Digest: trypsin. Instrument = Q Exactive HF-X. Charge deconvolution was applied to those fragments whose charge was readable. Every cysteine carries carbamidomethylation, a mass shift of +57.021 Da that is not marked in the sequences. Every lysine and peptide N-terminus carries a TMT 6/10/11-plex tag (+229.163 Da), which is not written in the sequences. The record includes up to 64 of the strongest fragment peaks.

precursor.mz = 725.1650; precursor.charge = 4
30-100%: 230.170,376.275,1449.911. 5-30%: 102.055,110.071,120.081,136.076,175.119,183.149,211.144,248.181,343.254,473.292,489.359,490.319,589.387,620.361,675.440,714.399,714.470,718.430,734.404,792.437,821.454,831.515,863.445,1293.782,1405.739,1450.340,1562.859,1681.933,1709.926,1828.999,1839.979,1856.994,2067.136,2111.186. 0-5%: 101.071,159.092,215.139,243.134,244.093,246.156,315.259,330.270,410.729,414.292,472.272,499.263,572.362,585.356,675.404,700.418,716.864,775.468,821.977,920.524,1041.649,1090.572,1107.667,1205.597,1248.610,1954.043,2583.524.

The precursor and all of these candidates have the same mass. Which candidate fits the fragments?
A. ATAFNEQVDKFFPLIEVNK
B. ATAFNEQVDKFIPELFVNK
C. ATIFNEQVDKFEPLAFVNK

Choice A (ATAFNEQVDKFFPLIEVNK). Matching b and y ions: 17 for A, 11 for B and 3 for C.

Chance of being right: 0.99
Matched peaks: 101.071 Imm-Q; 102.055 Imm-E; 120.081 Imm-F; 230.170 intact tag; 376.275 y1; 473.292 b3; 490.319 y2; 572.362 y3-NH3; 589.387 y3; 620.361 b4; 700.418 y4-H2O; 718.430 y4; 734.404 b5; 831.515 y5; 863.445 b6; 1041.649 y7; 1090.572 b8; 1205.597 b9; 1562.859 b10; 1681.933 a11; 1709.926 b11; 1828.999 a12; 1839.979 b12-NH3; 1856.994 b12; 1954.043 b13; 2067.136 b14